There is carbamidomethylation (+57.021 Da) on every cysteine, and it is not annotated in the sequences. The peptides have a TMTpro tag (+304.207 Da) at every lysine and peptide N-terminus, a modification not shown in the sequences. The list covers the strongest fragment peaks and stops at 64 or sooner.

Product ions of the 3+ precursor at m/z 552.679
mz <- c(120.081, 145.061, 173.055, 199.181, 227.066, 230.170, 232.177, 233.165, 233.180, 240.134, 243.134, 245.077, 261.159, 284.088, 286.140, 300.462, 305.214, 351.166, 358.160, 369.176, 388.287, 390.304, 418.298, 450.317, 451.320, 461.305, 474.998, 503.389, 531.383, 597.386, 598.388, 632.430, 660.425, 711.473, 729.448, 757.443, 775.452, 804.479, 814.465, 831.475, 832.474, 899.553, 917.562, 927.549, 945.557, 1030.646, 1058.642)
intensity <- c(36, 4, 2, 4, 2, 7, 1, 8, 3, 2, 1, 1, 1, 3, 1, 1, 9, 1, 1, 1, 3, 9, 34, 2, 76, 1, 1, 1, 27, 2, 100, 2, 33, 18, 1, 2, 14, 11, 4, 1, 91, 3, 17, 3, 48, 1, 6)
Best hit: LLELDGLFK, weak or LLELDGFLK, very weak
Two adjacent residues could be the other way round.
Neutral mass: 1655.015 Da
Marked peaks for the leading candidate: y2 (598.388); y1 (451.320); b6 (945.557); imm F (120.081); b1 (418.298); b3 (660.425); b2 (531.383); y3 (711.473); a6 (917.562); a1 (390.304); whole tag (305.214); int LF-CO (233.165); b7 (1058.642); int DG-CO (145.061); b6-H2O (927.549); a3 (632.430); int DG (173.055); int LDG (286.140); int LF (261.159); a7 (1030.646); a2 (503.389); int ELD (358.160); int LE (243.134)

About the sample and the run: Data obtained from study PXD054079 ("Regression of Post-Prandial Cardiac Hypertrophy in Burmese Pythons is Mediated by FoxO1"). Sample organism: Python bivittatus. Sample details: material: heart ventricle tissue; mixed: pooled feeding timepoints (TMT multiplex). Digested with trypsin. Acquisition instrument: Q Exactive HF-X. The peak lists were processed by MaxQuant, which moves fragments of known charge to their 1+ m/z.